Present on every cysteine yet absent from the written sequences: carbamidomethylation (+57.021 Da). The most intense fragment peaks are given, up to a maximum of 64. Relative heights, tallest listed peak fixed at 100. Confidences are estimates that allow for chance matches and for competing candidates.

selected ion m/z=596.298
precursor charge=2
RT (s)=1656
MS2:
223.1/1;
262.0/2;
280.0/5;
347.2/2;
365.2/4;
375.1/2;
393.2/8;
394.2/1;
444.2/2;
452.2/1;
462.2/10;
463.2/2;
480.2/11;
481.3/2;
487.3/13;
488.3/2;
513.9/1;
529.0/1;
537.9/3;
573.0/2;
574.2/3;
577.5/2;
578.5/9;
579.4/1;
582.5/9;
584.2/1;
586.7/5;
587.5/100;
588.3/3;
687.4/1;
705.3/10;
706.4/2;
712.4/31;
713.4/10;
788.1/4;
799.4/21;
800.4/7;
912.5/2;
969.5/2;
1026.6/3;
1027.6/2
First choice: (+27.99)-HGGLSPQPSQR
Chance of being right: 0.85
Also possible: other (0.15)
Formula: C49H78N18O17 | Explained intensity: 81% | Cleavages seen: 6 of 10 | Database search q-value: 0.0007 | Protein's organism: Homo sapiens | Residues the ladder does not order: P6-Q7, P8-R11
Fragment ions: 487.3 (y(4)), 712.4 (y(6)), 799.4 (y(7)), 969.5 (y(9)), 1026.6 (y(10)), 280.0 (b(3)), 393.2 (b(4)), 480.2 (b(5)), 705.3 (b(7)), 375.1 (b(4)-H2O), 462.2 (b(5)-H2O), 365.2 (a(4)), 587.5 (precursor-H2O^2), 394.2 (b(4) M+1), 463.2 (b(5)-H2O M+1), 481.3 (b(5) M+1), 488.3 (y(4) M+1), 706.4 (b(7) M+1), 713.4 (y(6) M+1), 800.4 (y(7) M+1), 1027.6 (y(10) M+1)

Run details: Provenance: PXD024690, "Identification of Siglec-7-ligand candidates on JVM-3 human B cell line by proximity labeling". Organism of origin: Homo sapiens. Conditions of this sample: strain: JVM-3; material: cells; treatment: Siglec-7-Fc bait; extract: streptavidin pull-down of proximity-biotinylated proteins. Enzymatic digestion was performed using trypsin. Fragmentation by CID; spectra measured on LTQ Orbitrap Elite. Low-resolution MS/MS; allow 0.5 m/z on fragment masses.